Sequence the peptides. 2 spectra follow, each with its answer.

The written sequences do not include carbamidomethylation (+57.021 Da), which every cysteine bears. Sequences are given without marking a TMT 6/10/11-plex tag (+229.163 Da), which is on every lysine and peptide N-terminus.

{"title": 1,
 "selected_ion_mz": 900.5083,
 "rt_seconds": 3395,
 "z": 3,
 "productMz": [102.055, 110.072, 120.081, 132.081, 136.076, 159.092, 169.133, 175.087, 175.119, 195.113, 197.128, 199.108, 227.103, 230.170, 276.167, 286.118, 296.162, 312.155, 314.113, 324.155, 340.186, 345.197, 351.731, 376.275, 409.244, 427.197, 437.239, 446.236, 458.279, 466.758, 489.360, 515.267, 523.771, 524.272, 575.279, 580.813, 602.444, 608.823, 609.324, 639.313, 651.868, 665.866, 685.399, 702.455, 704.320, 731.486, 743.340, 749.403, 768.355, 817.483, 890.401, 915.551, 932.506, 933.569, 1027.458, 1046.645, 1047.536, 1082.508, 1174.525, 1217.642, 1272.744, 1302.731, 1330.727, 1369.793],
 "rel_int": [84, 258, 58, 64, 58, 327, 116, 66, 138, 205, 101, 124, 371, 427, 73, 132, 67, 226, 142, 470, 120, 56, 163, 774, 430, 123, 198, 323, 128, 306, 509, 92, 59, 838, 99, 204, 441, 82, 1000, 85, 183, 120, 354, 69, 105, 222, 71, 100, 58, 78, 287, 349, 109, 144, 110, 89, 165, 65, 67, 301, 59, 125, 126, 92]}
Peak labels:
| m/z | ion |
|---|---|
| 102.055 | Imm-E |
| 159.092 | Imm-W |
| 195.113 | PP internal |
| 199.108 | PE-CO internal |
| 227.103 | PE internal |
| 230.170 | tag ion |
| 324.155 | PPE internal |
| 340.186 | PEI internal |
| 351.731 | b2^2+ |
| 376.275 | y1 |
| 409.244 | b3^2+ |
| 437.239 | IPPE internal |
| 458.279 | y5-H2O^2+ |
| 466.758 | b4^2+ |
| 489.360 | y2 |
| 515.267 | b5-H2O^2+ |
| 524.272 | b5^2+ |
| 580.813 | b6^2+ |
| 602.444 | y3 |
| 609.324 | b7^2+ |
| 639.313 | PPEIW(ox) internal |
| 665.866 | b8^2+ |
| 685.399 | y9^2+ |
| 702.455 | b2 |
| 731.486 | y4 |
| 768.355 | PPEIW(ox)E internal |
| 817.483 | b3 |
| 915.551 | y5-H2O |
| 932.506 | b4 |
| 933.569 | y5 |
| 1046.645 | y6 |
| 1047.536 | b5 |
| 1217.642 | b7 |
| 1272.744 | y8 |
| 1302.731 | a8 |
| 1330.727 | b8 |
| 1369.793 | y9 |
Putative peptide: KDDDDLGIPPEIW(ox)ELLK (prob. 90%)
Modifications: oxidation on W13; Backbone bonds with an ion: 14 of 16; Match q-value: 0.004; Protein's organism: Mus musculus; Precursor neutral mass: 2698.503 Da

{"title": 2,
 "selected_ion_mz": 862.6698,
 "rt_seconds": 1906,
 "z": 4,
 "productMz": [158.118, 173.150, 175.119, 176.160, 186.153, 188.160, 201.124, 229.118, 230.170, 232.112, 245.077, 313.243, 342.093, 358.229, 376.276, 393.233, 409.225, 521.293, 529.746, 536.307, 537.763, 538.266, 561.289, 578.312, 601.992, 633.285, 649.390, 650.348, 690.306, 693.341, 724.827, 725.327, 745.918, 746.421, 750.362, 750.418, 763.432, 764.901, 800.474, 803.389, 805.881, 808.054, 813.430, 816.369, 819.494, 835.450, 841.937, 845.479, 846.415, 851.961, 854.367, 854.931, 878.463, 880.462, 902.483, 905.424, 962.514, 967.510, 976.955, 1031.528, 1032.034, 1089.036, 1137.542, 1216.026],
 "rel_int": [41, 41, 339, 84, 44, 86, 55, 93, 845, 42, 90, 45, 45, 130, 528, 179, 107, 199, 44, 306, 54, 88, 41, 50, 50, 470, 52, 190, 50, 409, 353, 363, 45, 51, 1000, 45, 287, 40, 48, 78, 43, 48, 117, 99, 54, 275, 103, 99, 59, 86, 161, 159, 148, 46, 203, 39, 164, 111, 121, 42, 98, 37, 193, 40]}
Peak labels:
| m/z | ion |
|---|---|
| 175.119 | y1 |
| 230.170 | tag ion |
| 393.233 | b1 |
| 521.293 | b2 |
| 561.289 | b3-NH3 |
| 578.312 | b3 |
| 693.341 | b4 |
| 745.918 | y8^2+ |
| 746.421 | y8^2+ isotope |
| 750.362 | b5 |
| 846.415 | b6-NH3 |
| 962.514 | b7 |
Putative peptide: YQGDGIVEDDEETM(ox)ENNEEKKDR with an M+1 precursor (prob. 90%)
Modifications: oxidation on M14; Backbone bonds with an ion: 8 of 22; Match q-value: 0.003; Protein's organism: Mus musculus; Precursor neutral mass: 3446.650 Da (M+1 peak)

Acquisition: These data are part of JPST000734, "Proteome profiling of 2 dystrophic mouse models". Source species: Mus musculus. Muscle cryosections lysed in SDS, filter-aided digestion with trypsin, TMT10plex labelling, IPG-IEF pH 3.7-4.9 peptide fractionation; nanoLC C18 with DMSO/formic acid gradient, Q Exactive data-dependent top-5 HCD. Sample conditions: strain: C57BL/6 background; material: tibialis anterior muscle; health: mixed: healthy and Duchenne muscular dystrophy models; time: 16 weeks of age; multiplexed genotypes: wild type, mdx, mdx52 (3 mice each); fraction: IEF fraction 16. Enzyme: trypsin. Fragment spectra were generated by HCD and measured on Q Exactive.